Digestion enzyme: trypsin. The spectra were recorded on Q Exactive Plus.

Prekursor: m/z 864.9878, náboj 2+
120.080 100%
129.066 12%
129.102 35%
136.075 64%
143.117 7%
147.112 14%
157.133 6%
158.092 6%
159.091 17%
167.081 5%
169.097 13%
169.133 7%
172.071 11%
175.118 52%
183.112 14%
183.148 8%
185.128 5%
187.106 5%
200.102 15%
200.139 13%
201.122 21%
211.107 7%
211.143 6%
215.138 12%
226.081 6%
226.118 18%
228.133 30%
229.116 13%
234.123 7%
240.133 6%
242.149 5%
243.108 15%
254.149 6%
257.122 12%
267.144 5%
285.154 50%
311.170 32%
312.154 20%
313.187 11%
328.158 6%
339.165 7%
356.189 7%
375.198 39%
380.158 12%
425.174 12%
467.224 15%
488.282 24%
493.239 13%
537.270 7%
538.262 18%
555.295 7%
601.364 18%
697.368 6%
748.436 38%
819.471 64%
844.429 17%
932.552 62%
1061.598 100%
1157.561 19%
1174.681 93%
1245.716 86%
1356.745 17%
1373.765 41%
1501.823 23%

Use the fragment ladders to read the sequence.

Charge 2+ and m/z 864.9878 put the neutral mass of the precursor at 1727.961 Da.

From a start of water plus a proton (19.018), the y ions read from the C-terminal end:
y1 175.118: +156.100 = R
y3 375.198: +200.080 = a gap (could be A + E, in either order)
y4 488.282: +113.084 = L/I
y5 601.364: +113.082 = L/I
y6 748.436: +147.072 = F
y7 819.471: +71.035 = A
y8 932.552: +113.081 = L/I
y9 1061.598: +129.046 = E
y10 1174.681: +113.083 = L/I
y11 1245.716: +71.035 = A
y12 1373.765: +128.049 = Q
y ion 1501.823: +128.058 = a gap (could be Q, or A + G, in either order)
Subtract the last y ion from the whole peptide (MH+): 227.15 = a gap (could be A + R, or K + V, or L/I + N, or Q + V, in either order)

The b series goes from the N-terminus, and its starting value is a proton (1.007):
b2 228.133: +227.126 = a gap (could be A + R, or L/I + N, or Q + V, in either order)
b3 285.154: +57.021 = G
b4 356.189: +71.035 = A

Together the steps give <227.126>GAQALELAFLL<200.080>R, with each open stretch written as its mass. L = Leu or Ile.

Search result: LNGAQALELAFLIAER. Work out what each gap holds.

- LN: calculated 227.127, observed 227.126
- AE: calculated 200.080, observed 200.080
The whole peptide comes to 1727.957 Da, against 1727.961 measured.

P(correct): 99%
What each peak is: [(175.118, "y1 +R"), (375.198, "y3 +AE"), (488.282, "y4 +I"), (601.364, "y5 +L"), (748.436, "y6 +F"), (819.471, "y7 +A"), (932.552, "y8 +L"), (1061.598, "y9 +E"), (1174.681, "y10 +L"), (1245.716, "y11 +A"), (1373.765, "y12 +Q"), (1501.823, "y14 +GA"), (228.133, "b2 +LN"), (285.154, "b3 +G"), (356.189, "b4 +A"), (158.092, "y1-NH3"), (1356.745, "y12-NH3"), (211.107, "b2-NH3"), (267.144, "b3-H2O"), (339.165, "b4-NH3"), (467.224, "b5-NH3"), (537.270, "b6-H2O"), (538.262, "b6-NH3"), (200.139, "a2"), (129.066, "internal GA"), (157.133, "internal AL-CO"), (172.071, "internal NG"), (185.128, "internal AL"), (200.102, "internal AQ"), (243.108, "internal NGA"), (257.122, "internal GAQ"), (313.187, "internal QAL"), (328.158, "internal GAQA"), (120.080, "immonium F")]